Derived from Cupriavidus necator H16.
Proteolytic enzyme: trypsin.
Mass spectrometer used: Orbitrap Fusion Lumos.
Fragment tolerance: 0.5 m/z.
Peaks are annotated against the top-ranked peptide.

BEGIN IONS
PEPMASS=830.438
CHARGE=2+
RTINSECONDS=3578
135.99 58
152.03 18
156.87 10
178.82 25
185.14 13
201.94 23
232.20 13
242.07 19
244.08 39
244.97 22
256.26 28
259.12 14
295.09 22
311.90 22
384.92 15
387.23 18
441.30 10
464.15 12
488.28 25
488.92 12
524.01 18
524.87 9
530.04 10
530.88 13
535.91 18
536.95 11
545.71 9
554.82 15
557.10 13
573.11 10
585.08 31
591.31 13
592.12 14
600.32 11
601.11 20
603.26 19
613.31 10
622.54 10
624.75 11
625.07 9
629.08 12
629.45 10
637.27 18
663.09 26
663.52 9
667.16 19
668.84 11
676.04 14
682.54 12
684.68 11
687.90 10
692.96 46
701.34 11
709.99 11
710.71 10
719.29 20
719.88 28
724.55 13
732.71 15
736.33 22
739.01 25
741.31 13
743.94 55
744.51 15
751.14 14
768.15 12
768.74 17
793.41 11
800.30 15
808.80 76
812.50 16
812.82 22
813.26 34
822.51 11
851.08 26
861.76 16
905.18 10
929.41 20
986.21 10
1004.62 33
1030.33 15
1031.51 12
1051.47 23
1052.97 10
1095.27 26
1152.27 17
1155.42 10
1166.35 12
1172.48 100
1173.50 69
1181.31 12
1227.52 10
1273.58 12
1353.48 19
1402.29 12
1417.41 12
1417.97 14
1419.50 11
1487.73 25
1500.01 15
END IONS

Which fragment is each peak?
y(2) +PK (244.08); y(7) (629.08); y(12) (1172.48); y(13) +T (1273.58); y(13)(2+) (637.27); y(14)(2+) +K (701.34); b(2) +NS (201.94); b(3) +G (259.12); b(4) +K (387.23); b(6) +TP (585.08); a(6) (557.10); imm Y (135.99); y(12)+i (1173.50)

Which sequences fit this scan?
NSGKTPGIIYGGAAEPK (0.99)

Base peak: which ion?
What appears at m/z 1172.48 is y(12), namely the last 12 residues (PGIIYGGAAEPK), charge 1+.